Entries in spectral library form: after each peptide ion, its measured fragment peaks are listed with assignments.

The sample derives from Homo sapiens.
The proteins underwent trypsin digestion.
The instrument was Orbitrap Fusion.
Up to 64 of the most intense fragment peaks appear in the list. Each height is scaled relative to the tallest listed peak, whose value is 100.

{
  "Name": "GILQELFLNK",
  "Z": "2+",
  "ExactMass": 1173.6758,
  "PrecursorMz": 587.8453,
  "msms": {"143.118": [100, "a2+"], "763.440": [66, "y6+"], "874.474": [49, "y7-NH3+"], "171.113": [47, "b2+"], "261.156": [46, "y2+"], "521.311": [39, "y4+"], "891.499": [35, "y7+"], "1004.573": [32, "y8+"], "120.080": [32, "immonium F"], "1005.592": 31, "480.842": 29, "242.149": [28, "int(LQ)"], "480.749": 27, "634.595": 27, "284.193": [24, "b3+"], "129.103": [22, "y1-H2O+"], "374.240": [21, "y3+"], "441.213": 21, "200.660": 21, "436.432": 20, "197.603": 19, "462.323": 18, "224.109": 18, "295.146": 18, "189.306": 17, "119.357": 12}
}
Match confidence: 99%